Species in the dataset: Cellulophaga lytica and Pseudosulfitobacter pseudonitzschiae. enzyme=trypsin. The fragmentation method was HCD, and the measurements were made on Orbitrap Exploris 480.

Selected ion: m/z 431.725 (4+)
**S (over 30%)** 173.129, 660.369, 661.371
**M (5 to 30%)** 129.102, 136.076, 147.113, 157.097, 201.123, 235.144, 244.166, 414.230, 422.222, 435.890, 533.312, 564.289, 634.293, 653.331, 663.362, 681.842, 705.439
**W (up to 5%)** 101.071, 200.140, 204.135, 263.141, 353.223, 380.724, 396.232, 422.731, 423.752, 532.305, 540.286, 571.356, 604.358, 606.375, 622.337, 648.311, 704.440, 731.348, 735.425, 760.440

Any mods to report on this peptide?
None to report.

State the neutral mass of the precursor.
That works out to 1722.871 Da: (m/z − 1.00728) × 4.

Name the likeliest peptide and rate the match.
- VYVGPEHNQEAQKPK [99%]

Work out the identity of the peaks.
101.071 imm. Q, 129.102 y1-H2O, 136.076 imm. Y, 147.113 y1, 235.144 a2, 244.166 y2, 263.141 b2, 435.890 y11(3+), 540.286 y9(2+), 571.356 y5, 653.331 y11(2+), 681.842 y12(2+)

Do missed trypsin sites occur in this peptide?
There are none.